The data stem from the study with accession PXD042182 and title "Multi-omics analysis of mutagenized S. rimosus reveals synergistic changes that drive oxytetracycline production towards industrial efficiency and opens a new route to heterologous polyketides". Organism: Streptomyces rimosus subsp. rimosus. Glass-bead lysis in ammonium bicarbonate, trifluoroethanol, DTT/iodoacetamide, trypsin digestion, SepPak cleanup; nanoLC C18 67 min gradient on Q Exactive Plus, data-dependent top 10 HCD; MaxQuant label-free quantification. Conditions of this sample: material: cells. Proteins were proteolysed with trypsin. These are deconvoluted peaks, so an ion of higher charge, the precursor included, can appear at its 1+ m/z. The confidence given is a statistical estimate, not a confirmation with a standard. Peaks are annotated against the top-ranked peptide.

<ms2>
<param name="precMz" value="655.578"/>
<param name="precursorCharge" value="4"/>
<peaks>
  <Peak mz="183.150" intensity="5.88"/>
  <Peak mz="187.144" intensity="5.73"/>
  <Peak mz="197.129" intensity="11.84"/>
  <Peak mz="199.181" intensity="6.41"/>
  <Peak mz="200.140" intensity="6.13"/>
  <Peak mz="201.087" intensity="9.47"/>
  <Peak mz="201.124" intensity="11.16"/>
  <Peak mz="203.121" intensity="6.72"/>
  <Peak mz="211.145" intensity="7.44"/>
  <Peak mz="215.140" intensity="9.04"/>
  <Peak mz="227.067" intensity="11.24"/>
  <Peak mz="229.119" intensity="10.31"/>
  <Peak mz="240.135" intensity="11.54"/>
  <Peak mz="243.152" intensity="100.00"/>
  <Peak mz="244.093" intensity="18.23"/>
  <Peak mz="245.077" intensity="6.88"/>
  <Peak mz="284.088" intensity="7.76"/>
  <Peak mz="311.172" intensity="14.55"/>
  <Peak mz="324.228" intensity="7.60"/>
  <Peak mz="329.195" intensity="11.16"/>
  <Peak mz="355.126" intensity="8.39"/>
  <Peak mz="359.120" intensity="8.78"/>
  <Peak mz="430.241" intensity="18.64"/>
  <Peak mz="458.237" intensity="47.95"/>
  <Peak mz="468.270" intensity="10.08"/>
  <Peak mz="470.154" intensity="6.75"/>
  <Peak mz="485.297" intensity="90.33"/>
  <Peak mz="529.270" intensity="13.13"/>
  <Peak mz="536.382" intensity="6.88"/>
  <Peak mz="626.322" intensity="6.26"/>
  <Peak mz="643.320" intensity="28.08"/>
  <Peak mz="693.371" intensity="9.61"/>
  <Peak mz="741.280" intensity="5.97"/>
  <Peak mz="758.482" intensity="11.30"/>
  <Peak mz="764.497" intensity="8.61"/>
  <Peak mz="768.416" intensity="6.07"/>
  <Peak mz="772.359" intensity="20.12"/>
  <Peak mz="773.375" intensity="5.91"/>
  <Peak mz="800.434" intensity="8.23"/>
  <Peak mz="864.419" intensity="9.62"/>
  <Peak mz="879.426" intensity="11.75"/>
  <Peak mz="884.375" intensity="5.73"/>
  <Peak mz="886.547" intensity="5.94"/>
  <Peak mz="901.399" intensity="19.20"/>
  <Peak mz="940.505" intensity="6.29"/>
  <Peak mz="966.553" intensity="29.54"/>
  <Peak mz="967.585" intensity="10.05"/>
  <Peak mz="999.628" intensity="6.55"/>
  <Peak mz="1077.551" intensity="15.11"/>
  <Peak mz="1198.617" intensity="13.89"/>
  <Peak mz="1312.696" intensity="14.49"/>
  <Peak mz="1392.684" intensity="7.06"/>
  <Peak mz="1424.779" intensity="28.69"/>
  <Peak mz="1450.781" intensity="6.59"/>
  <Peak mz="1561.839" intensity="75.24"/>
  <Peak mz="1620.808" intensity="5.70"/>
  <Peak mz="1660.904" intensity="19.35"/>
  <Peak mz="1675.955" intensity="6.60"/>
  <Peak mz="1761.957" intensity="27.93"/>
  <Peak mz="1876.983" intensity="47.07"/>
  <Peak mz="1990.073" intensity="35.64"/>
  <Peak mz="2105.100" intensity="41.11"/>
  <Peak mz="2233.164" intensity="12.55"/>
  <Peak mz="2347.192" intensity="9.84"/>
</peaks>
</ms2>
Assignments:
485.297: y4
243.152: y4^2
1198.617: y11
1424.779: y13 +LL
1561.839: y14 +H
1660.904: y15 +V
1761.957: y16 +T
1876.983: y17 +D
1990.073: y18 +L
2105.100: y19 +D
2233.164: y21 +GA
468.270: y4-17
201.087: internal AE
201.124: internal TV
227.067: internal ED-18
229.119: internal DL
244.093: internal DGA
245.077: internal ED
359.120: internal DGAD
Likeliest peptide: AAEDGADLDTVHLLWAAAQADPGRR
P(correct): 0.90
Chemical formula: C112H175N35O38 | Intensity explained: 54% | From protein: ATP-dependent Clp protease ATP-binding subunit ClpC (clpC1, A0ABY3YVF4) | Species: Streptomyces rimosus | Observed mass: 2618.283 Da | Order not fixed by the main ion series: A1-D4, G5-A6, W15-D21, P22-R25